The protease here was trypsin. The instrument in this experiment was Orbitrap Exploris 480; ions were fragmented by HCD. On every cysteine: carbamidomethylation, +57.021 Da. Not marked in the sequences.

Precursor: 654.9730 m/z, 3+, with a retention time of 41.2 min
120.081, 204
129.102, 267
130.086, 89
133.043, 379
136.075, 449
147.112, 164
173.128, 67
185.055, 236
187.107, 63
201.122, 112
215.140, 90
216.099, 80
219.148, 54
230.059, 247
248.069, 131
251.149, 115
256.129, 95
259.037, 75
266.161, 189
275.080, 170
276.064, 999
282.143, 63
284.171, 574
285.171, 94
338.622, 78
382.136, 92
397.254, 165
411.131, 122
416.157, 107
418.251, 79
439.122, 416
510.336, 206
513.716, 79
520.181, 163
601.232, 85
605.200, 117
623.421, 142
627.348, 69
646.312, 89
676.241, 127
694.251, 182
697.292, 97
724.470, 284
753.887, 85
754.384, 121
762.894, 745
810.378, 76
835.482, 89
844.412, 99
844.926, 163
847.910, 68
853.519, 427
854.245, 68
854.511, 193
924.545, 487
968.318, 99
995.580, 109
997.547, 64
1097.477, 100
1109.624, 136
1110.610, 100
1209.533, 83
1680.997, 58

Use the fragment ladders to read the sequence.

For the precursor at m/z 654.9730 in charge state 3+, the neutral mass is 1961.897 Da.

y series | from C-terminus | start H2O + H+ (19.018):
y1 147.112: +128.094 = K
y2 284.171: +137.059 = H
y3 397.254: +113.083 = L/I
y4 510.336: +113.082 = L/I
y5 623.421: +113.085 = L/I
y6 724.470: +101.049 = T
y7 853.519: +129.049 = E
y8 924.545: +71.026 = A
y9 995.580: +71.035 = A
y10 1109.624: +114.044 = N
Difference between MH+ and the last y ion: 853.28 = residues not identified by this step

The b ladder begins at 1.007 (a proton) and is read from the N-terminus:
b2 276.064: +275.057 = a mass that would fit C(+57.02) + D
b3 439.122: +163.058 = Y
b ion 694.251: +255.129 = residues not identified by this step
b ion 968.318: +274.067 = a mass that would fit C(+57.02) + N

Between the cleavages of b 694.251 and y 1109.624, by the precursor mass: 160.04 = C(+57.02)

Reading, N- to C-terminus: [275.057]Y[255.129]CNAAETLLLHK (unresolved stretches are given as masses). Any L could be I.

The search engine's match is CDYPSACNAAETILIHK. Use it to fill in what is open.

- C(cam)D: calculated 275.058, observed 275.057
- PSA: calculated 255.122, observed 255.129
The whole peptide comes to 1961.898 Da, against 1961.897 measured.

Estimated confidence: 99%
Peak annotations: 129.102: y1-H2O | 130.086: y1-NH3 | 133.043: a1 | 136.075: Y immonium | 147.112: y1 | 215.140: int(TI) | 248.069: a2 | 251.149: int(IH) | 256.129: int(PSA) | 266.161: y2-H2O | 275.080: int(CN) | 276.064: b2 | 284.171: y2 | 397.254: y3 | 411.131: a3 | 416.157: int(PSAC) | 418.251: y7-H2O^2 | 439.122: b3 | 510.336: y4 | 605.200: b5-H2O | 623.421: y5 | 676.241: b6-H2O | 694.251: b6 | 724.470: y6 | 753.887: y14-H2O^2 | 754.384: y14-NH3^2 | 762.894: y14^2 | 844.412: y15^2 | 853.519: y7 | 924.545: y8 | 968.318: b8 | 995.580: y9 | 1109.624: y10